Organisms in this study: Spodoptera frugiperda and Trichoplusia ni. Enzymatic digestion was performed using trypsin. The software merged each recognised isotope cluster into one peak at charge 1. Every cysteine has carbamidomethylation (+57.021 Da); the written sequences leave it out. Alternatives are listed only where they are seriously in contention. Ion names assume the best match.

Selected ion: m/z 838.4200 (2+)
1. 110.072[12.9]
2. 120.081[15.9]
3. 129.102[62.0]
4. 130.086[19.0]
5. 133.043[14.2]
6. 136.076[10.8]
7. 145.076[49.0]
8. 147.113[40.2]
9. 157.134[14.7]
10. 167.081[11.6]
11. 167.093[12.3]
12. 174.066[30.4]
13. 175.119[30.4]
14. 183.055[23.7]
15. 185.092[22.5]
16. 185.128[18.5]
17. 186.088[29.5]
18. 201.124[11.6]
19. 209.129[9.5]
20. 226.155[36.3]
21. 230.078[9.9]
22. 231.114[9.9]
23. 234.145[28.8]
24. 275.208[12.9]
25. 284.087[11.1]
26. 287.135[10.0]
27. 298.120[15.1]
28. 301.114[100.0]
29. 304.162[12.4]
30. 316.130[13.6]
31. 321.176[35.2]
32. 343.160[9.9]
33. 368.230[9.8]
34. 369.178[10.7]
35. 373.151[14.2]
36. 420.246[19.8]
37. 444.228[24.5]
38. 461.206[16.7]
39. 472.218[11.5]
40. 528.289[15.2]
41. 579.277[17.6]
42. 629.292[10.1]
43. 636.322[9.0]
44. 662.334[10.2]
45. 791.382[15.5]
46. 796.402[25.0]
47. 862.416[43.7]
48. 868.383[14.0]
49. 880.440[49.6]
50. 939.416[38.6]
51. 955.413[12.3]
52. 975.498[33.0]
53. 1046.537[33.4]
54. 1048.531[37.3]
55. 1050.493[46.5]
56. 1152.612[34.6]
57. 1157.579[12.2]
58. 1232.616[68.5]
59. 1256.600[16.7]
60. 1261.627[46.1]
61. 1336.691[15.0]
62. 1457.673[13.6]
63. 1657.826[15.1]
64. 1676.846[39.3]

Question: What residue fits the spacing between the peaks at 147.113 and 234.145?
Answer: Subtraction gives 87.032, which matches the residue mass of serine (S) (87.032).

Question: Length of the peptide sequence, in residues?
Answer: It has 16 residues.

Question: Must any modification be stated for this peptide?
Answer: No modifications to list.

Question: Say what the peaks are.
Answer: y1 147.113, y2 234.145, y3 321.176, y4 420.246, y6 636.322, y8 880.440, y10 1048.531, y12 1232.616, b2 226.155, b4 444.228, b8 796.402, b12 1256.600, y1-18 129.102, y1-17 130.086, b2-17 209.129, int PSM-18 298.120, int PSM 316.130, int PFTD 461.206, int PAPFTD 629.292, imm(F) 120.081

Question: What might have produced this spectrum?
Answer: KPSMPSPAPFTDVSSK [99%]

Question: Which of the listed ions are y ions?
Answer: y1, y2, y3, y4, y6, y8, y10 and y12.

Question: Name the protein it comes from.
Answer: LOW QUALITY PROTEIN: transcriptional repressor p66-alpha (LOC118279202, A0A9R0DWX9, Spodoptera frugiperda), residues 74 to 89; it is shared, with other genes numbering 1.

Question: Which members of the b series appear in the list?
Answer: b2, b4, b8 and b12.

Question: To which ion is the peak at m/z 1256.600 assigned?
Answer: m/z 1256.600 is assigned as b12, that is, the first 12 residues (KPSMPSPAPFTD), charge 1+.